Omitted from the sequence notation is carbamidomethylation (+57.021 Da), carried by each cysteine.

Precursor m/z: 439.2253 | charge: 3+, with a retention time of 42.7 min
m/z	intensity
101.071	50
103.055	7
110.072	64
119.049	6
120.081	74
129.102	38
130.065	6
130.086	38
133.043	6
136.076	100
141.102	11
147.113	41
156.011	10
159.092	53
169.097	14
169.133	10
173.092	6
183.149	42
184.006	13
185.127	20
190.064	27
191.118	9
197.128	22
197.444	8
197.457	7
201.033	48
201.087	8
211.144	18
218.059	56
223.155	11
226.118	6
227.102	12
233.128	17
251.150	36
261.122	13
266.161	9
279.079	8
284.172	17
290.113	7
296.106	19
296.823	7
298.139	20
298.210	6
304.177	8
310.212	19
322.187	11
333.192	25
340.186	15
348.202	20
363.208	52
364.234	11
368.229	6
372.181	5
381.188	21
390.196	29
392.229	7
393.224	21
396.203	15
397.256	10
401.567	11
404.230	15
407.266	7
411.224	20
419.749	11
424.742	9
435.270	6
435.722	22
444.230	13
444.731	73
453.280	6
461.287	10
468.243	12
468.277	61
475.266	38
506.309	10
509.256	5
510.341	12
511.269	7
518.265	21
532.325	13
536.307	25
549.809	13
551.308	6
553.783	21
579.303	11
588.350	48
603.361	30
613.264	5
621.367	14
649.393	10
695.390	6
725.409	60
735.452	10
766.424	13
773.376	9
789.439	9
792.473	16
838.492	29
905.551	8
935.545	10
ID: GCYPLHLAAWK - confident
Theoretical neutral mass: 1314.6543 Da
Mass error: -0.2 ppm
Intensity explained: 45%
Bonds covered: 9 of 10
Protein's organism: Homo sapiens
Peak identities: immonium H 110.07, y1-H2O 129.10, y1-NH3 130.09, immonium C(cam) 133.04, immonium Y 136.08, y1 147.11, immonium W 159.09, a2 190.06, b2 218.06, HLA internal 322.19, y2 333.19, PLH internal 348.20, y6^2+ 363.21, LHL internal 364.23, HLAA internal 393.22, y3 404.23, y7^2+ 419.75, LHLA internal 435.27, PLHL internal 461.29, y8^2+ 468.28, y4 475.27, YPLH internal 511.27, PLHLA internal 532.33, y9^2+ 549.81, y5 588.35, PLHLAA internal 603.36, y6 725.41, y7 838.49, y8 935.55

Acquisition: The sample was sourced from Homo sapiens. Sample details: strain: HEK293; material: cells; extract: total proteome; method: SILAC labelling; fraction: 03. The proteins underwent trypsin digestion. Note that fragmentation was by HCD.